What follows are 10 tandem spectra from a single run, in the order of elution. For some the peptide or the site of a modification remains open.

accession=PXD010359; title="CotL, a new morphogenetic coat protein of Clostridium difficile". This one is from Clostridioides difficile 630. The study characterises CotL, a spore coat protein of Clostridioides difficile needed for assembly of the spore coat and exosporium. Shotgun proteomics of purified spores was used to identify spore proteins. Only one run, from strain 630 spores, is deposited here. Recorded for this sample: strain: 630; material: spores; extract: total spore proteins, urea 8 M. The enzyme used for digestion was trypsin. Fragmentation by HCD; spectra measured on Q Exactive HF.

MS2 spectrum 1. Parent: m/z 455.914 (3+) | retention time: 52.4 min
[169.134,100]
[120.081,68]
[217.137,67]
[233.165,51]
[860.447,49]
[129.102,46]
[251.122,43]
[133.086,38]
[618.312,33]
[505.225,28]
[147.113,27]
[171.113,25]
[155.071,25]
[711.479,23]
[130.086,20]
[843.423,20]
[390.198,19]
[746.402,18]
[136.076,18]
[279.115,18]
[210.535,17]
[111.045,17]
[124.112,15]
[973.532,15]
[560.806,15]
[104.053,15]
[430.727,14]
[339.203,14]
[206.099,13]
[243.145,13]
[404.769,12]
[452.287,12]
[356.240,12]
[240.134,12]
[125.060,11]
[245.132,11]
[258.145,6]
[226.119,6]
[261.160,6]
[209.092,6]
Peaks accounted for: 147.113 -> y1+ | 390.198 -> y3+ | 505.225 -> y4+ | 618.312 -> y5+ | 746.402 -> y6+ | 860.447 -> y7+ | 430.727 -> y7++ | 973.532 -> y8+ | 560.806 -> y9++ | 245.132 -> b2+ | 129.102 -> y1-H2O+ | 130.086 -> y1-NH3+ | 258.145 -> y2-H2O+ | 843.423 -> y7-NH3+ | 217.137 -> a2+ | 233.165 -> internal-FI-CO | 243.145 -> internal-NK | 251.122 -> internal-MF-CO | 261.160 -> internal-FI | 279.115 -> internal-MF | 104.053 -> M immonium | 120.081 -> F immonium
Sequences that fit: {"IMFINKIDNEK picked at isotope +1": "99%"}

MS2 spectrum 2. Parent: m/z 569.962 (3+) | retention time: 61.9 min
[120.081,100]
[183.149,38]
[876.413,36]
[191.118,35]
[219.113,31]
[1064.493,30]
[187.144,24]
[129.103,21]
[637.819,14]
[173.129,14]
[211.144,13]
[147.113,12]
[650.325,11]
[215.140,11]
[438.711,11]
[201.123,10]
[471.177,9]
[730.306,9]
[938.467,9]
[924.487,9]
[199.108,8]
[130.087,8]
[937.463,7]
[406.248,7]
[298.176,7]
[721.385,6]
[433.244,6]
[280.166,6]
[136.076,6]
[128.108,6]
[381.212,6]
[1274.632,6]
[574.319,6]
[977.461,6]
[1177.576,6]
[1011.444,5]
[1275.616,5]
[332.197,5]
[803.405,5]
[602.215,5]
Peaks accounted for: 147.113 -> y1+ | 406.248 -> y3+ | 876.413 -> y7+ | 438.711 -> y7++ | 977.461 -> y8+ | 1064.493 -> y9+ | 1177.576 -> y10+ | 1274.632 -> y11+ | 637.819 -> y11++ | 219.113 -> b2+ | 332.197 -> b3+ | 433.244 -> b4+ | 129.103 -> y1-H2O+ | 130.087 -> y1-NH3+ | 191.118 -> a2+ | 173.129 -> internal-IS-CO | 183.149 -> internal-PI-CO | 187.144 -> internal-LT-CO | 199.108 -> internal-TP | 201.123 -> internal-IS | 211.144 -> internal-PI | 215.140 -> internal-LT | 280.166 -> internal-PIS-H2O | 298.176 -> internal-PIS | 602.215 -> internal-PEEDM | 730.306 -> internal-PEEDMK | 120.081 -> F immonium
Sequences that fit: {"FALTPISTPEEDMKK picked at isotope +1": "99%"}

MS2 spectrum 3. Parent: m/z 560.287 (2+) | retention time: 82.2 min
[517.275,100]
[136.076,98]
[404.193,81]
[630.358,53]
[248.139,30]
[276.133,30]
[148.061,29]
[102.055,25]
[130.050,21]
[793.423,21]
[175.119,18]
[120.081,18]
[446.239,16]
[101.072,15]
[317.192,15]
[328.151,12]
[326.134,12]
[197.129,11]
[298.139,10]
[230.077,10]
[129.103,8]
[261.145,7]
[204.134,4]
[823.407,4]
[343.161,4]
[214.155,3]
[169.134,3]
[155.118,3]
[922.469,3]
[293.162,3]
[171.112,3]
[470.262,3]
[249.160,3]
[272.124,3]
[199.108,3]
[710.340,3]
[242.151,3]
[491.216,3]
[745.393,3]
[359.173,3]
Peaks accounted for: 148.061 -> y1+ | 261.145 -> y2+ | 276.133 -> b2+ | 404.193 -> b3+ | 517.275 -> b4+ | 630.358 -> b5+ | 745.393 -> b6+ | 130.050 -> y1-H2O+ | 101.072 -> a1+ | 248.139 -> a2+ | 214.155 -> internal-QI-CO | 230.077 -> internal-DN | 242.151 -> internal-QI | 343.161 -> internal-IDN | 470.262 -> internal-QIID | 102.055 -> E immonium | 120.081 -> F immonium
Sequences that fit: {"(+57.02)-AFQIIDNIE": "75%", "none of these": "25%"}

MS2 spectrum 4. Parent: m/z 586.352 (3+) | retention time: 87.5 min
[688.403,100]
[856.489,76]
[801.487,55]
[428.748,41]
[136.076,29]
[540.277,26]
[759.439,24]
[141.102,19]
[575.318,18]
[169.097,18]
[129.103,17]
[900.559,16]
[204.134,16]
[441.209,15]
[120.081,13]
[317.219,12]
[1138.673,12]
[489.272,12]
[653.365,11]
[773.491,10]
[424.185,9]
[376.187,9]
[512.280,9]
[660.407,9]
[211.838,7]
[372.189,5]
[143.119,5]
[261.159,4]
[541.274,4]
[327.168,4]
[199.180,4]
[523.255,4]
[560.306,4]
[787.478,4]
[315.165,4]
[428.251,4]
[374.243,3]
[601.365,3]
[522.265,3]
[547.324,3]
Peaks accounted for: 204.134 -> y2+ | 317.219 -> y3+ | 601.365 -> y6+ | 759.439 -> y8+ | 856.489 -> y9+ | 428.748 -> y9++ | 315.165 -> b3+ | 428.251 -> b4+ | 575.318 -> b5+ | 688.403 -> b6+ | 801.487 -> b7+ | 900.559 -> b8+ | 129.103 -> y1-H2O+ | 547.324 -> a5+ | 660.407 -> a6+ | 773.491 -> a7+ | 141.102 -> internal-PA-CO | 169.097 -> internal-PA | 261.159 -> internal-LF | 327.168 -> internal-PASA | 372.189 -> internal-SANV | 374.243 -> internal-LFL | 376.187 -> internal-DLF | 441.209 -> internal-PASAN | 489.272 -> internal-DLFL | 540.277 -> internal-PASANV | 120.081 -> F immonium
Sequences that fit: {"KADLFLIVPASANVIGK picked at isotope +1": "99%"}

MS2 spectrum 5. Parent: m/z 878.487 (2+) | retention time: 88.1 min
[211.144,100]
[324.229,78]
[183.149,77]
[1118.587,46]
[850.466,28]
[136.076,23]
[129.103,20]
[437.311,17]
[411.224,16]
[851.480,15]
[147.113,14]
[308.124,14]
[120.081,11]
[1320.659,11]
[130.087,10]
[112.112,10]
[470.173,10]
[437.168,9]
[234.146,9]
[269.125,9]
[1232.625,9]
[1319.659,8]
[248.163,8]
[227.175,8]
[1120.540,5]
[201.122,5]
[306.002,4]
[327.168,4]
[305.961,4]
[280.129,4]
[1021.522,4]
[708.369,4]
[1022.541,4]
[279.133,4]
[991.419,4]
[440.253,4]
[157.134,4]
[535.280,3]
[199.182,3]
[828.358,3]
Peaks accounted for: 147.113 -> y1+ | 248.163 -> y2+ | 411.224 -> y3+ | 850.466 -> y8+ | 1021.522 -> y10+ | 1118.587 -> y11+ | 1232.625 -> y12+ | 1319.659 -> y13+ | 211.144 -> b2+ | 324.229 -> b3+ | 437.311 -> b4+ | 129.103 -> y1-H2O+ | 130.087 -> y1-NH3+ | 708.369 -> y14-NH3++ | 183.149 -> a2+ | 199.182 -> internal-II-CO | 201.122 -> internal-LS | 227.175 -> internal-II | 269.125 -> internal-NPG | 327.168 -> internal-PTGA | 440.253 -> internal-PTGAI | 136.076 -> Y immonium | 1320.659 -> y13+ iso1
Sequences that fit: {"(+26.02)-AIILSNPGNPTGAIYTK": "90%"}

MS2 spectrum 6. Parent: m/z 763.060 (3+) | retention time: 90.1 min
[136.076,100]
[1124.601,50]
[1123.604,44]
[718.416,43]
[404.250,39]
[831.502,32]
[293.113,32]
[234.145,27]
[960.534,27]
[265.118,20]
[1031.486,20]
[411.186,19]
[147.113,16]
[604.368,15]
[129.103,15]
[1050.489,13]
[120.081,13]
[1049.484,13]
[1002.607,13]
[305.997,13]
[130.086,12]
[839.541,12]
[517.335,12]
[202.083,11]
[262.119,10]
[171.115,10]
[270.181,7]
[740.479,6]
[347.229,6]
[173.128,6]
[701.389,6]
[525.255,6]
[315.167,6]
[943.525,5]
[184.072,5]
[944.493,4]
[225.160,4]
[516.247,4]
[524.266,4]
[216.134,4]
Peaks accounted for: 147.113 -> y1+ | 234.145 -> y2+ | 347.229 -> y3+ | 404.250 -> y4+ | 517.335 -> y5+ | 604.368 -> y6+ | 718.416 -> y7+ | 831.502 -> y8+ | 960.534 -> y9+ | 1123.604 -> y10+ | 171.115 -> b2+ | 270.181 -> b3+ | 1049.484 -> b10+ | 129.103 -> y1-H2O+ | 130.086 -> y1-NH3+ | 216.134 -> y2-H2O+ | 701.389 -> y7-NH3+ | 943.525 -> y9-NH3+ | 1031.486 -> b10-H2O+ | 184.072 -> internal-NS-H2O | 202.083 -> internal-NS | 262.119 -> internal-FN | 265.118 -> internal-YE-CO | 293.113 -> internal-YE | 315.167 -> internal-NSI | 120.081 -> F immonium | 136.076 -> Y immonium | 1050.489 -> b10+ iso1 | 1124.601 -> y10+ iso1
Sequences that fit: {"IGVFNSETNSIYEINSLGLSK picked at isotope +2": "98%"}

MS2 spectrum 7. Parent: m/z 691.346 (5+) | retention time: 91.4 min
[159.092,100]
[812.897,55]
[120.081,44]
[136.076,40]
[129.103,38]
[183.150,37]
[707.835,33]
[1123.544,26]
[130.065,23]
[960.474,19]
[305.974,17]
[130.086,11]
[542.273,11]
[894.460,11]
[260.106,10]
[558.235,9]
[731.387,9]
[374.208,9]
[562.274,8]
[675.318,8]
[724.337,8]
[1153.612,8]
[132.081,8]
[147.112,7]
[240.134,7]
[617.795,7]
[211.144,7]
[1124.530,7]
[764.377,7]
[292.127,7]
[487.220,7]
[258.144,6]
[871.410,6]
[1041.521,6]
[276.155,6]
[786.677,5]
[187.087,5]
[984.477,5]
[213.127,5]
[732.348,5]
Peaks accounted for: 147.112 -> y1+ | 960.474 -> y8+ | 1123.544 -> y9+ | 562.274 -> y9++ | 707.835 -> y11++ | 764.377 -> y12++ | 812.897 -> y13++ | 542.273 -> y13+++ | 260.106 -> b2+ | 675.318 -> b7+ | 129.103 -> y1-H2O+ | 130.086 -> y1-NH3+ | 258.144 -> y2-NH3+ | 617.795 -> y10-NH3++ | 558.235 -> b6-H2O+ | 183.150 -> internal-PI-CO | 211.144 -> internal-PI | 374.208 -> internal-PIY | 136.076 -> Y immonium | 159.092 -> W immonium
Sequences that fit: {"VC(+57.02)GTTGVILSAHTSLGSWPIYQYGNEEQKQK picked at isotope +1": "90%"}

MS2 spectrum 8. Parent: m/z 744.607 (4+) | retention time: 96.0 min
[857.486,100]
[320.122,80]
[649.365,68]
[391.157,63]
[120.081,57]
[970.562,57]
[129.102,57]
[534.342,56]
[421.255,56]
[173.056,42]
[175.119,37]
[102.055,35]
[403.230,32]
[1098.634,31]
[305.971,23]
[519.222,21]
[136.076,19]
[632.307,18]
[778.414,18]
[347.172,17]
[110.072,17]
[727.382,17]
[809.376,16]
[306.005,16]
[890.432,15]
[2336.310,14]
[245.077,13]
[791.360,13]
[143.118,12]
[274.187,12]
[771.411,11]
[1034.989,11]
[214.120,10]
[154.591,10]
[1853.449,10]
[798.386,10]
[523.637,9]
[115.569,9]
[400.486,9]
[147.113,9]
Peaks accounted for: 175.119 -> y1+ | 274.187 -> y2+ | 421.255 -> y3+ | 534.342 -> y4+ | 649.365 -> y5+ | 778.414 -> y6+ | 809.376 -> b7+ | 890.432 -> b15++ | 791.360 -> b7-H2O+ | 102.055 -> E immonium | 110.072 -> H immonium | 120.081 -> F immonium | 136.076 -> Y immonium
Sequences that fit: {"FDKETSTVTDEIHYLTADEEDLFVR picked at isotope +2": "90%"}

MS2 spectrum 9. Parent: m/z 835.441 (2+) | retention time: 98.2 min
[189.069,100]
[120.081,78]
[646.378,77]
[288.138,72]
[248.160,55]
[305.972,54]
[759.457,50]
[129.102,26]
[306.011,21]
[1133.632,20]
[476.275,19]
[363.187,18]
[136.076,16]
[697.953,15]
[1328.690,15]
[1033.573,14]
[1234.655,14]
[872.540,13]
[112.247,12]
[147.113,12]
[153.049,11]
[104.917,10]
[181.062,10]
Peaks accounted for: 147.113 -> y1+ | 248.160 -> y2+ | 363.187 -> y3+ | 476.275 -> y4+ | 646.378 -> y6+ | 759.457 -> y7+ | 872.540 -> y8+ | 1133.632 -> y10+ | 1234.655 -> y11+ | 189.069 -> b2+ | 288.138 -> b3+ | 129.102 -> y1-H2O+ | 120.081 -> F immonium
Sequences that fit: {"MGVFTTC(+57.02)LIGIIDTK picked at isotope +1": "99%"}

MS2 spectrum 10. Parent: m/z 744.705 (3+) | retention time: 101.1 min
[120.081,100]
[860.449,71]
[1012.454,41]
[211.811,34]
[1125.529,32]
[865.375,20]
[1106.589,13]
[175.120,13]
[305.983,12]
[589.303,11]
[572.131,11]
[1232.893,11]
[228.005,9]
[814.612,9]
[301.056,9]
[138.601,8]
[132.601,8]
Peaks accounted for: 175.120 -> y1+ | 589.303 -> y5+ | 860.449 -> y8+ | 1106.589 -> y10+ | 865.375 -> b8+ | 1012.454 -> b9+ | 1125.529 -> b10+ | 120.081 -> F immonium
Sequences that fit: {"HDDLPESAFLFVGTIEDAVR picked at isotope +1": "90%"}